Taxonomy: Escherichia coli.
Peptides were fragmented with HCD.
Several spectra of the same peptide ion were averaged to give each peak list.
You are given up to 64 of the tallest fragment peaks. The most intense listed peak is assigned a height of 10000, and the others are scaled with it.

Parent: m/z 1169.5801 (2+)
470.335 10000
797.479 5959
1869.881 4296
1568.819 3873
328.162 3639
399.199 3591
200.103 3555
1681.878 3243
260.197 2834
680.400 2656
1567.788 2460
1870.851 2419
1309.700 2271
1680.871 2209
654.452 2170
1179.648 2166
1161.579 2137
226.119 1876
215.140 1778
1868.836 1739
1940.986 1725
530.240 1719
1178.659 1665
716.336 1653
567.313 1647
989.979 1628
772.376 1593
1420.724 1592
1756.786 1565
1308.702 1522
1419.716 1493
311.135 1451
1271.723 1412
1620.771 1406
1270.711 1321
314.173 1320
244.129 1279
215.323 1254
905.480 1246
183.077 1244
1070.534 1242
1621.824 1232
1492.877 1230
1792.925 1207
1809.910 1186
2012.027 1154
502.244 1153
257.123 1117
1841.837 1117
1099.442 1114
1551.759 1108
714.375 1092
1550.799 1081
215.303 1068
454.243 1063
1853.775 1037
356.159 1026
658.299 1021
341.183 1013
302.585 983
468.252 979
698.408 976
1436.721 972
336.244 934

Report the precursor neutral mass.
Taking the proton mass 1.00728 off the m/z and then multiplying by 2 gives 2337.146 Da.

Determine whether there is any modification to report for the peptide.
Yes, it has deamidation on N12.

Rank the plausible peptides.
AQQAMQLMQEGN(+0.98)HTDALPLLK
Confidence in the match: near certain, 99%

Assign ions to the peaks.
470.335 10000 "y4"
797.479 5959 "n/a"
1869.881 4296 "n/a"
1568.819 3873 "n/a"
328.162 3639 "b3"
399.199 3591 "b4"
200.103 3555 "b2"
1681.878 3243 "y15 13C"
260.197 2834 "y2"
680.400 2656 "n/a"
1567.788 2460 "y14"
1870.851 2419 "n/a"
1309.700 2271 "y12 13C"
1680.871 2209 "y15"
654.452 2170 "y6"
1179.648 2166 "y11"
1161.579 2137 "n/a"
226.119 1876 "n/a"
215.140 1778 "n/a"
1868.836 1739 "b17"
1940.986 1725 "n/a"
530.240 1719 "b5"
1178.659 1665 "n/a"
716.336 1653 "n/a"
567.313 1647 "n/a"
989.979 1628 "n/a"
772.376 1593 "n/a"
1420.724 1592 "y13-NH3 13C"
1756.786 1565 "n/a"
1308.702 1522 "y12"
1419.716 1493 "y13-NH3"
311.135 1451 "b3-NH3"
1271.723 1412 "n/a"
1620.771 1406 "n/a"
1270.711 1321 "n/a"
314.173 1320 "n/a"
244.129 1279 "n/a"
215.323 1254 "n/a"
905.480 1246 "n/a"
183.077 1244 "b2-NH3"
1070.534 1242 "n/a"
1621.824 1232 "n/a"
1492.877 1230 "n/a"
1792.925 1207 "n/a"
1809.910 1186 "n/a"
2012.027 1154 "n/a"
502.244 1153 "a5"
257.123 1117 "n/a"
1841.837 1117 "n/a"
1099.442 1114 "n/a"
1551.759 1108 "n/a"
714.375 1092 "n/a"
1550.799 1081 "n/a"
215.303 1068 "n/a"
454.243 1063 "n/a"
1853.775 1037 "n/a"
356.159 1026 "n/a"
658.299 1021 "b6"
341.183 1013 "n/a"
302.585 983 "n/a"
468.252 979 "n/a"
698.408 976 "n/a"
1436.721 972 "y13"
336.244 934 "n/a"

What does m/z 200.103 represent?
The peak at m/z 200.103 is the ion b2, which here means the first 2 residues (AQ), charge 1+.

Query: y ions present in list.
y2, y4, y6, y11, y12, y13, y14 and y15.

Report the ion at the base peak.
The peak at m/z 470.335 is y4: the last 4 residues (PLLK), charge 1+.